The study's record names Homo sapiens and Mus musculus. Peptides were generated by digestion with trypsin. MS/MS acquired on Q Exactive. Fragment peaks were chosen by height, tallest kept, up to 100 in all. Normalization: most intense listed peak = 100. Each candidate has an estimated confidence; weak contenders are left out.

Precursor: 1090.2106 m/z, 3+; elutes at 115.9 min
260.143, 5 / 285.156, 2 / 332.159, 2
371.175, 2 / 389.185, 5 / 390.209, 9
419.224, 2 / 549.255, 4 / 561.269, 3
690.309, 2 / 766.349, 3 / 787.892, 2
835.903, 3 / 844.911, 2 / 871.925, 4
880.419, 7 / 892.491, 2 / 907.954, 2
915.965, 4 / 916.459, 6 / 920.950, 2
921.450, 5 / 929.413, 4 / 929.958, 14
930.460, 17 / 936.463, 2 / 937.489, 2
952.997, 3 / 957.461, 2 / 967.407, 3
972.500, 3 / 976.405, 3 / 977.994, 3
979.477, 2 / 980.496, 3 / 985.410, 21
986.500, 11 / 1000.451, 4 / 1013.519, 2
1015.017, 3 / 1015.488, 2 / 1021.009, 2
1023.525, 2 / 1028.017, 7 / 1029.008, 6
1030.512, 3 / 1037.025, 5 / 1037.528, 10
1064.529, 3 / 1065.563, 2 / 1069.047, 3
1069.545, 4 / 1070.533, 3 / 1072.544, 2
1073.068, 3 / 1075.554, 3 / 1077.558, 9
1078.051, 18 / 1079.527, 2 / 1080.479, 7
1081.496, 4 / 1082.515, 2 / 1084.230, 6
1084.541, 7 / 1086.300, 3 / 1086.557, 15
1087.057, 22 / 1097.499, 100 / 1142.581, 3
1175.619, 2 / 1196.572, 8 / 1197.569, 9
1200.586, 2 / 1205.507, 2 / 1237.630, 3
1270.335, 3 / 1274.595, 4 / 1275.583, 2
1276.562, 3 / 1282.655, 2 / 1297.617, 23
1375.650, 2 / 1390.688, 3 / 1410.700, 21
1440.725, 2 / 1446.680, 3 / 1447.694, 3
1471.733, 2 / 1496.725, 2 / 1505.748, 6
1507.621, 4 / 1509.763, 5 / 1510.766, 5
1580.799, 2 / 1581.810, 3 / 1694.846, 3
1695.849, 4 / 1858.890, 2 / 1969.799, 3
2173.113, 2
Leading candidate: MKETAENYLGHTAKNAVITVPAYFNDSQR, 99%
Mods: none
Error: +3.6 ppm
Identified fragments:
260.143 → b2
285.156 → int NAV
332.159 → int PAY
371.175 → b3-H2O
389.185 → b3
390.209 → y3
549.255 → y9 2+
561.269 → b5
690.309 → b6
766.349 → y6
787.892 → b14 2+
835.903 → b15-H2O 2+
844.911 → b15 2+
871.925 → b16-NH3 2+
880.419 → b16 2+
920.950 → b17-H2O 2+
921.450 → b17-NH3 2+
929.413 → y7
929.958 → b17 2+
930.460 → b17 2+ iso1
967.407 → b8
977.994 → b18-NH3 2+
986.500 → b18 2+
1000.451 → y8
1028.017 → b19-H2O 2+
1037.025 → b19 2+
1037.528 → b19 2+ iso1
1077.558 → b20-H2O 2+
1078.051 → b20-NH3 2+
1080.479 → y9-NH3
1084.541 → precursor-NH3 3+
1086.557 → b20 2+
1087.057 → b20 2+ iso1
1097.499 → y9
1142.581 → y21-H2O 2+
1196.572 → y10
1197.569 → y10 iso1
1274.595 → b11
1297.617 → y11
1375.650 → b12
1410.700 → y12
1440.725 → y26 2+
1446.680 → b13
1447.694 → b13 iso1
1496.725 → y27-NH3 2+
1509.763 → y13
1510.766 → y13 iso1
1580.799 → y14
1581.810 → y14 iso1
1694.846 → y15
1695.849 → y15 iso1
1858.890 → b17